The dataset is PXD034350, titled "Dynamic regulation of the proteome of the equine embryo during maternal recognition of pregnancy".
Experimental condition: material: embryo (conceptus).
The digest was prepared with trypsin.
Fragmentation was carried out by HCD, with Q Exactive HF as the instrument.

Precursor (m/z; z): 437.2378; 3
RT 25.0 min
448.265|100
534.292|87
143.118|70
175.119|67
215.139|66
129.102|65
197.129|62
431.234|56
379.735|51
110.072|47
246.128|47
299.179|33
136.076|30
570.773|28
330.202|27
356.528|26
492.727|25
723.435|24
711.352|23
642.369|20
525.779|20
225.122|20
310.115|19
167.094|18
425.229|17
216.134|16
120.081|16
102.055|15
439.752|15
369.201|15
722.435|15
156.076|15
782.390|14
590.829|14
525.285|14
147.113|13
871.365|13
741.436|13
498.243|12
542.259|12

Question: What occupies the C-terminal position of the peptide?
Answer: R, arginine.

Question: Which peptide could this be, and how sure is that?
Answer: ELGDHVTNLRR
Certainty: very strong

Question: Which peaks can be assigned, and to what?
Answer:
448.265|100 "y7++"
534.292|87 "y9++"
143.118|70 "unknown"
175.119|67 "y1"
215.139|66 "a2"
129.102|65 "unknown"
197.129|62 "unknown"
431.234|56 "precursor-H2O+++"
379.735|51 "y6++"
110.072|47 "imm H"
246.128|47 "unknown"
299.179|33 "unknown"
136.076|30 "unknown"
570.773|28 "unknown"
330.202|27 "y5++"
356.528|26 "y9+++"
492.727|25 "unknown"
723.435|24 "unknown"
711.352|23 "unknown"
642.369|20 "y5-NH3"
525.779|20 "y9-NH3++"
225.122|20 "b2-H2O"
310.115|19 "int. GDH"
167.094|18 "unknown"
425.229|17 "unknown"
216.134|16 "unknown"
120.081|16 "unknown"
102.055|15 "a1"
439.752|15 "y7-NH3++"
369.201|15 "unknown"
722.435|15 "unknown"
156.076|15 "unknown"
782.390|14 "unknown"
590.829|14 "y10++"
525.285|14 "y9-H2O++"
147.113|13 "unknown"
871.365|13 "unknown"
741.436|13 "y6-NH3"
498.243|12 "unknown"
542.259|12 "unknown"